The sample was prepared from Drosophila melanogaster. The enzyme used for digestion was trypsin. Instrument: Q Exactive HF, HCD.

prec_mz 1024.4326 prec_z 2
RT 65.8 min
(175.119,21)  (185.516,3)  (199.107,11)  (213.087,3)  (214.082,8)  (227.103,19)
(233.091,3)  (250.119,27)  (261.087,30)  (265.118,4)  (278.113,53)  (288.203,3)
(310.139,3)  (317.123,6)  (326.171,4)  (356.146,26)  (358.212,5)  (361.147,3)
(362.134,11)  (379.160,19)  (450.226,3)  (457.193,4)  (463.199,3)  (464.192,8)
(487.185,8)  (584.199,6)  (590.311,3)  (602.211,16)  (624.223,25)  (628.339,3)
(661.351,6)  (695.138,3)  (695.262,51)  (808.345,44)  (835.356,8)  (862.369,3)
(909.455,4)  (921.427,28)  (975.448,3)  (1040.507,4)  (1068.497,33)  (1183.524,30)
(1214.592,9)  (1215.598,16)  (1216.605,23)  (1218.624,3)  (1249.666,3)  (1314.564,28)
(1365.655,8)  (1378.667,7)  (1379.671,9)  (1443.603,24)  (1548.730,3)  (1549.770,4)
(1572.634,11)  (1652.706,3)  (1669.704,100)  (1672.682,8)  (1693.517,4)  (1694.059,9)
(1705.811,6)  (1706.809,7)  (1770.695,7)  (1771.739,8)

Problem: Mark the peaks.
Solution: y1 +R (175.12); y3 +C(+57.02)E (464.19); y4 +C(+57.02) (624.22); y5 +A (695.26); y6 +L (808.35); y7 +L (921.43); y8 +F (1068.50); y9 +D (1183.52); y10 +M (1314.56); y11 +E (1443.60); y13 +PE (1669.70); y13^2 (835.36); b2 +NY (278.11); b3 +T (379.16); b2-17 (261.09); b3-18 (361.15); b3-17 (362.13); a2 (250.12); internal-TP (199.11); internal-PE (227.10); internal-YT (265.12); internal-PEE (356.15); internal-TPEE (457.19); internal-PEEM (487.19); internal-PEEMD (602.21)

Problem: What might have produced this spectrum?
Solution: NYTPEEMDFLLAC(+57.02)C(+57.02)ER (confident)

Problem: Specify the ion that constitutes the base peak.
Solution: Ion y13 is the peak at m/z 1669.704: the last 13 residues (PEEMDFLLACCER), charge 1+.

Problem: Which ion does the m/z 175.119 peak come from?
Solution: m/z: 175.119 | Ion: y1 | Description: the last residue (R), charge 1+

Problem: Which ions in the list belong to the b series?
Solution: b2 and b3.